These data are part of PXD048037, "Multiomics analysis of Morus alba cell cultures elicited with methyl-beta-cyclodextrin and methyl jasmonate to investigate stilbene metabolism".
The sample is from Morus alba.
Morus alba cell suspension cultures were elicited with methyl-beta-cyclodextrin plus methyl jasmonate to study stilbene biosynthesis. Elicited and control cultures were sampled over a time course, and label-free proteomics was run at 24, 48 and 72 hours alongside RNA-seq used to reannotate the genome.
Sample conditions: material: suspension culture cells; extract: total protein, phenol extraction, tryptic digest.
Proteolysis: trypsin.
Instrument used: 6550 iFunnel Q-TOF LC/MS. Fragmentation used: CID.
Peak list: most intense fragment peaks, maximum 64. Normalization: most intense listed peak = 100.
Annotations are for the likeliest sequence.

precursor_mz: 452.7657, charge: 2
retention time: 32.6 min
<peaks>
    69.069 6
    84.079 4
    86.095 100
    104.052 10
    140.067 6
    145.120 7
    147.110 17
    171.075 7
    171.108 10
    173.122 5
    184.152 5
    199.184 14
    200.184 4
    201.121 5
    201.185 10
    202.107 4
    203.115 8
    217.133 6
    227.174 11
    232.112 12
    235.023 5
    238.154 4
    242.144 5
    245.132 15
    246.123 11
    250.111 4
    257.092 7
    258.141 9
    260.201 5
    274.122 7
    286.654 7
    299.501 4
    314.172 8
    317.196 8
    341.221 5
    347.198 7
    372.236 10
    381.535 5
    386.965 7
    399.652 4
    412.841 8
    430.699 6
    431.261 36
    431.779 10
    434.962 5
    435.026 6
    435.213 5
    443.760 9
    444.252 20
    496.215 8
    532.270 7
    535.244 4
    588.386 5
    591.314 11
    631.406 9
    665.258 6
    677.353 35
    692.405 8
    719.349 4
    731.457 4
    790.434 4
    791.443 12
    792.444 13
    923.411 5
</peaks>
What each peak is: no assignments
Interpretation: not identified